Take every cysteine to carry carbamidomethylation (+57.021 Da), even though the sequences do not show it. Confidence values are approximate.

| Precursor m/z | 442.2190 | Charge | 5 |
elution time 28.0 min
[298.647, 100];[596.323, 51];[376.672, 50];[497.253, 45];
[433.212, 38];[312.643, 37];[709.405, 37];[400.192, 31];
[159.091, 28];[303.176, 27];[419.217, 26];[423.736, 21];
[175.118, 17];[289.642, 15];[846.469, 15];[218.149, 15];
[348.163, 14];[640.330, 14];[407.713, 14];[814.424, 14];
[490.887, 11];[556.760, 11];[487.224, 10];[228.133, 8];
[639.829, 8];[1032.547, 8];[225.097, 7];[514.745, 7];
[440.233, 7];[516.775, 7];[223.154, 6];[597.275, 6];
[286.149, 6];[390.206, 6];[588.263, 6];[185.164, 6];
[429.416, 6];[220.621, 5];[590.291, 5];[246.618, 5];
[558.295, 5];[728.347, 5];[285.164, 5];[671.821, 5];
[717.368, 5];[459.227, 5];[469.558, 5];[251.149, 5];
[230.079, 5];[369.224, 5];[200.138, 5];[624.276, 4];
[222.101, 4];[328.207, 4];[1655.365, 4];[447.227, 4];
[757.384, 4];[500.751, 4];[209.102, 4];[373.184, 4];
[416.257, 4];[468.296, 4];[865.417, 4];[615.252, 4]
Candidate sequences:
1. GARDSHAGLYM(+15.99)WHLVGHQR (99%)
Modified residues: oxidation on M11
Molecular formula: C96H143N33O26S
Theoretical neutral mass: 2206.0603 Da
Error: -0.7 ppm
From protein: Secreted and transmembrane protein 1 (SECTM1, Q8WVN6)
Stretches of unproven order: G1-R3
Peak labels: {"imm. W": 159.091, "y1": 175.118, "HA internal": 209.102, "y3++": 220.621, "HL-CO internal": 223.154, "SH internal": 225.097, "HL internal": 251.149, "b3": 285.164, "y2-NH3": 286.149, "y2": 303.176, "b6++": 312.643, "b7++": 348.163, "b8++": 376.672, "b4": 400.192, "y7++": 423.736, "p-CH4SO^5": 429.416, "b9++": 433.212, "y3": 440.233, "a5": 459.227, "b5": 487.224, "y4": 497.253, "b10++": 514.745, "y8++": 516.775, "y9-CH4SO++": 558.295, "b11++": 588.263, "y9++": 590.291, "y5": 596.323, "b6": 624.276, "y10++": 671.821, "y6": 709.405, "y7": 846.469, "b9": 865.417, "y8": 1032.547}

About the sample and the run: Sample origin: Homo sapiens. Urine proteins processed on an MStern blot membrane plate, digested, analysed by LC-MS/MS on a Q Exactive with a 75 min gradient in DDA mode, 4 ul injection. Recorded for this sample: material: urine; method: MStern blot, Q Exactive, 75 min gradient, DDA. Peptides were produced with trypsin as the protease. Fragmentation mode: HCD.